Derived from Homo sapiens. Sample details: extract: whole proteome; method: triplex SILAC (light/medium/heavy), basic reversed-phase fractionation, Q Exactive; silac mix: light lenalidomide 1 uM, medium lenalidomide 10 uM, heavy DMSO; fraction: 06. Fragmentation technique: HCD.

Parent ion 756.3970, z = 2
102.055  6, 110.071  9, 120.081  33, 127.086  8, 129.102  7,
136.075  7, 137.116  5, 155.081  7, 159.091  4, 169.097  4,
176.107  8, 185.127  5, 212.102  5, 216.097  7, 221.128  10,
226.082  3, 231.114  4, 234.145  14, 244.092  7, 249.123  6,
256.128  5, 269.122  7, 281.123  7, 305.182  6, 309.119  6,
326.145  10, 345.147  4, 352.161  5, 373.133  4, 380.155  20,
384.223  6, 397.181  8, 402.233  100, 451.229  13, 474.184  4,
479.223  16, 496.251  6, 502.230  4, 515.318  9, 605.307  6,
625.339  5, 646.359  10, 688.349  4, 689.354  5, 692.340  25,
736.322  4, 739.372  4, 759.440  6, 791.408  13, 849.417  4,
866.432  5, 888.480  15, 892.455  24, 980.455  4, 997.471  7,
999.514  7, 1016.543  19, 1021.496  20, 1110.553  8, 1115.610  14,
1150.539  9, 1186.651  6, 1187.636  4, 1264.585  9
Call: GPGNAVQEIMIPASK (secure, 99%)
Modifications: none; Molecular formula: C65H110N18O21S; Theoretical neutral mass: 1510.7814 Da; Error: -1.3 ppm; Intensity explained: 57%; Bond coverage: 12 of 14; Protein's organism: Homo sapiens; Precursor neutral mass: 1510.779 Da; Residues whose order the peaks leave open: G1-P2, S14-K15
Ions assigned:
102.055  6 = imm(E), 110.071  9 = none, 120.081  33 = none, 127.086  8 = a2, 129.102  7 = y1-H2O,
136.075  7 = none, 137.116  5 = none, 155.081  7 = b2, 159.091  4 = none, 169.097  4 = int PA,
176.107  8 = none, 185.127  5 = none, 212.102  5 = b3, 216.097  7 = none, 221.128  10 = none,
226.082  3 = none, 231.114  4 = none, 234.145  14 = y2, 244.092  7 = none, 249.123  6 = none,
256.128  5 = int PAS, 269.122  7 = int PGN, 281.123  7 = none, 305.182  6 = y3, 309.119  6 = b4-NH3,
326.145  10 = b4, 345.147  4 = none, 352.161  5 = none, 373.133  4 = none, 380.155  20 = b5-NH3,
384.223  6 = y4-H2O, 397.181  8 = b5, 402.233  100 = y4, 451.229  13 = none, 474.184  4 = none,
479.223  16 = b6-NH3, 496.251  6 = b6, 502.230  4 = int QEIM, 515.318  9 = y5, 605.307  6 = none,
625.339  5 = none, 646.359  10 = y6, 688.349  4 = none, 689.354  5 = none, 692.340  25 = none,
736.322  4 = b8-NH3, 739.372  4 = none, 759.440  6 = y7, 791.408  13 = none, 849.417  4 = b9-NH3,
866.432  5 = b9, 888.480  15 = y8, 892.455  24 = none, 980.455  4 = b10-NH3, 997.471  7 = b10,
999.514  7 = y9-NH3, 1016.543  19 = y9, 1021.496  20 = none, 1110.553  8 = b11, 1115.610  14 = y10,
1150.539  9 = none, 1186.651  6 = y11, 1187.636  4 = none, 1264.585  9 = none